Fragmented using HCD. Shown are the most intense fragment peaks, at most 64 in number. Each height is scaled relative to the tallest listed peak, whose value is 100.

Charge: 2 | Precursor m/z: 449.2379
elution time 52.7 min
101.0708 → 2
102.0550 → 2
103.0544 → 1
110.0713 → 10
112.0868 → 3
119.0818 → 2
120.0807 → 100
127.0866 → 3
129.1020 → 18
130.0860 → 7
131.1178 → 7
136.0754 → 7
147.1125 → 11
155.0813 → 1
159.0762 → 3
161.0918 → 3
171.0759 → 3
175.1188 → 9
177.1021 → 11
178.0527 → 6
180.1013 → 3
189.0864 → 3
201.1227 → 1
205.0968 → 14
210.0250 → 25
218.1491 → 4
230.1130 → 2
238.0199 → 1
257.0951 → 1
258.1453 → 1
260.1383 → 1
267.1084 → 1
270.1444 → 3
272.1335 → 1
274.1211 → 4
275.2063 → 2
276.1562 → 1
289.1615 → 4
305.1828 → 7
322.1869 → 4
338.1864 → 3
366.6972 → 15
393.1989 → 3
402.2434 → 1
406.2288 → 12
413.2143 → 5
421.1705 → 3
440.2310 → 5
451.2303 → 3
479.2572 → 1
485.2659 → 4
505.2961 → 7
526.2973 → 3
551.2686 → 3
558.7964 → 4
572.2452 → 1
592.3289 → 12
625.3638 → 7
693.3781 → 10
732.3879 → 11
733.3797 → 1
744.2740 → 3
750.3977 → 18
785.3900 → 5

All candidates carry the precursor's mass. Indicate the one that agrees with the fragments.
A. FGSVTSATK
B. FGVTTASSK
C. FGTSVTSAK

Final answer: C, FGTSVTSAK. The b and y ions that match come to 5 for A, 4 for B and 9 for C.

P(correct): 0.99
Fragment matches: 120.0807 (imm(F)), 129.1020 (y1-H2O+), 130.0860 (y1-NH3+), 147.1125 (y1+), 159.0762 (int GT), 161.0918 (int TS-CO), 171.0759 (int TS-H2O), 177.1021 (a2+), 189.0864 (int TS), 201.1227 (y2-NH3+), 205.0968 (b2+), 218.1491 (y2+), 305.1828 (y3+), 338.1864 (y7-H2O++), 366.6972 (y8-H2O++), 406.2288 (y4+), 440.2310 (p-H2O++), 505.2961 (y5+), 592.3289 (y6+), 693.3781 (y7+), 732.3879 (y8-H2O+), 750.3977 (y8+)